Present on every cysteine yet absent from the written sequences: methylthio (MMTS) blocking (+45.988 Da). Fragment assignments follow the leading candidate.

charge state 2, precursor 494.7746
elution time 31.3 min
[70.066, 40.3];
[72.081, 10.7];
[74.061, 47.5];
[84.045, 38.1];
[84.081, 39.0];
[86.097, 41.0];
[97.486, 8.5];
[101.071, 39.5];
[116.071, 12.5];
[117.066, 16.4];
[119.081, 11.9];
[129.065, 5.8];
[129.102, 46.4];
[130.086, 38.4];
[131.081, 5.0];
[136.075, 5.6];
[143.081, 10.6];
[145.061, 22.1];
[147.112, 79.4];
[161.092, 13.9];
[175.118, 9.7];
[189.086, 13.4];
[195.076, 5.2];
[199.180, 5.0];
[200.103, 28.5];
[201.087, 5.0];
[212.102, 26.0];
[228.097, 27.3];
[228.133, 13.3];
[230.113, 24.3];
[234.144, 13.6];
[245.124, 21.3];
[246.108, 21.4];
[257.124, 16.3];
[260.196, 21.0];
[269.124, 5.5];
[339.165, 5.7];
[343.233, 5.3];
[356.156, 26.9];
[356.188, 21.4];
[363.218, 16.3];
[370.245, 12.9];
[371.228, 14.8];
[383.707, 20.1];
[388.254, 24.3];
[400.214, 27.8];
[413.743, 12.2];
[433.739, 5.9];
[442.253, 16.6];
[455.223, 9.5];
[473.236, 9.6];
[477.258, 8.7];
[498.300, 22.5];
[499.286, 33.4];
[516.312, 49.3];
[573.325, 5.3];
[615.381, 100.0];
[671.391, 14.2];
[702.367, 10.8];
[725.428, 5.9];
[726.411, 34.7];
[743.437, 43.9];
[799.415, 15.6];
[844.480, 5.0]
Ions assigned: {"y1": 147.112, "y2": 260.196, "y3": 388.254, "y4": 516.312, "y5": 615.381, "y6": 743.437, "y7": 844.480, "b2": 145.061, "b3": 246.108, "b5": 473.236, "y1-H2O": 129.102, "y1-NH3": 130.086, "y3-H2O": 370.245, "y3-NH3": 371.228, "y4-H2O": 498.300, "y4-NH3": 499.286, "y6-NH3": 726.411, "y7-H2O 2+": 413.743, "y8-H2O 2+": 442.253, "b3-H2O": 228.097, "b4-H2O": 356.156, "b5-H2O": 455.223, "a2": 117.066, "internal-TQ-H2O": 212.102, "internal-QV": 228.133, "internal-TQ": 230.113, "internal-QQ": 257.124, "imm V": 72.081, "imm T": 74.061, "imm Q-NH3": 84.045, "imm K-NH3": 84.081, "imm L/I": 86.097, "imm Q": 101.071}
First choice: SGTQVQQIK
Reliability: 0.99
PTMs: none
Mass error: -0.3 ppm
Intensity explained: 72%
Backbone bonds with an ion: 7 of 8
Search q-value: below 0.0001
Source protein: Pumilio homology domain family member 6 (PUF6, Q04373)
Organism: Saccharomyces cerevisiae
Neutral mass: 987.535 Da
Order taken from the database: S1-G2

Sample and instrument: Sample organism: Saccharomyces cerevisiae. Conditions of this sample: material: whole cell lysate, affinity pulldown eluate; medium: YPD; time: mid-exponential phase. The peptides come from proteins digested with trypsin. Acquisition was done on Q Exactive.